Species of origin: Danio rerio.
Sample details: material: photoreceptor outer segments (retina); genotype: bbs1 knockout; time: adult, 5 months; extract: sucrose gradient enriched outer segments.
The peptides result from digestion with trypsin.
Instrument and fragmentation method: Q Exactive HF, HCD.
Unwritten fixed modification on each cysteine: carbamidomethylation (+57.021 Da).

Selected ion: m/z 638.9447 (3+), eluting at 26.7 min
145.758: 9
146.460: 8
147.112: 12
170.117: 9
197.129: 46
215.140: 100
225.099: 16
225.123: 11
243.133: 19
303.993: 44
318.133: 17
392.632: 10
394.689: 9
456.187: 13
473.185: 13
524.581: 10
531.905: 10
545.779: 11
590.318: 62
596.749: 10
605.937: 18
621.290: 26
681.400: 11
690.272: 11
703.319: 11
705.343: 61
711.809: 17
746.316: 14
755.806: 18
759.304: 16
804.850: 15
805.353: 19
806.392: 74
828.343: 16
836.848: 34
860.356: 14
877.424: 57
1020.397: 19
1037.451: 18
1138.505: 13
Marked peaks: y1 147.112, y5 590.318, y6 705.343, y7 806.392, y8 877.424, y9 1037.451, y10 1138.505, y12++ 711.809, y14++ 836.848, b2 243.133, y7-H2O++ 394.689, y13-H2O++ 746.316, y14-CH4SO++ 804.850, y14-NH3++ 828.343, b2-H2O 225.123, b6-H2O 759.304, b7-H2O 860.356, b8-H2O 1020.397, b10-H2O++ 596.749, a2 215.140, internal SH 225.099, y14-CH4SO++ 13C 805.353
Possible identities: {"EIYSHM(+15.99)TCATDTENVK": "very high"}
Molecular formula: C78H123N21O31S2
Explained intensity: 68%
Bond coverage: 9 of 15
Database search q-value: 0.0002
Protein match: Guanine nucleotide-binding protein (G protein), alpha transducing activity polypeptide 1 (gnat1, Q90WX6)
Position in protein: 314-329
Species: Danio rerio
Observed mass: 1913.812 Da
Order taken from the database: E1-I2, Y3-S4, H5-M6, T12-V15